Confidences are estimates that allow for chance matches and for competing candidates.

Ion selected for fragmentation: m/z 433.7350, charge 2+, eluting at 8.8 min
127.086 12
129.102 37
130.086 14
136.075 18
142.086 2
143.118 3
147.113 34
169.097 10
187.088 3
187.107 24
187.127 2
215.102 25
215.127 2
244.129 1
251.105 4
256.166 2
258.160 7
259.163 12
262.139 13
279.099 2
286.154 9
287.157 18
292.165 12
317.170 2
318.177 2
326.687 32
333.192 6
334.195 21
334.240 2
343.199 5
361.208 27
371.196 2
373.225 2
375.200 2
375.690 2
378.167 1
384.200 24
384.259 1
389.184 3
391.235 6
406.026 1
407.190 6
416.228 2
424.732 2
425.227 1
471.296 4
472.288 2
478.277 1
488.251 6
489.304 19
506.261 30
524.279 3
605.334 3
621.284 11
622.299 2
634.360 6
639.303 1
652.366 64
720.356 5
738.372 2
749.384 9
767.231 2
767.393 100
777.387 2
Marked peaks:
* 129.102 = y1-H2O
* 130.086 = y1-NH3
* 136.075 = imm. Y
* 147.113 = y1
* 187.107 = a2
* 215.102 = b2
* 244.129 = y2-H2O
* 262.139 = y2
* 279.099 = int. DY
* 292.165 = int. YK
* 318.177 = y5-NH3(2+)
* 326.687 = y5(2+)
* 343.199 = y3-H2O
* 361.208 = y3
* 375.690 = y6-NH3(2+)
* 378.167 = b3
* 384.200 = y6(2+)
* 391.235 = int. YKV
* 407.190 = int. DYK
* 424.732 = prec-H2O(2+)
* 471.296 = y4-H2O
* 488.251 = b4-H2O
* 489.304 = y4
* 506.261 = b4
* 605.334 = b5
* 634.360 = y5-H2O
* 652.366 = y5
* 720.356 = b6
* 749.384 = y6-H2O
* 767.393 = y6
Call: VDYKVDK
Match confidence: 99%
Runners-up: none in contention
PTMs: none
Elemental formula: C39H63N9O13
Theoretical neutral mass: 865.4545 Da
Precursor mass error: +1.1 ppm
Matched intensity: 77%
From protein: Large ribosomal subunit protein uL1 (rplA, B2UQY5)

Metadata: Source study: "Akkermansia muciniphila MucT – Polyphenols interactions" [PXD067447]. Origin (species): Akkermansia muciniphila ATCC BAA-835. The protein sample was treated with trypsin for digestion. Spectra were recorded on Orbitrap Exploris 480 using HCD fragmentation.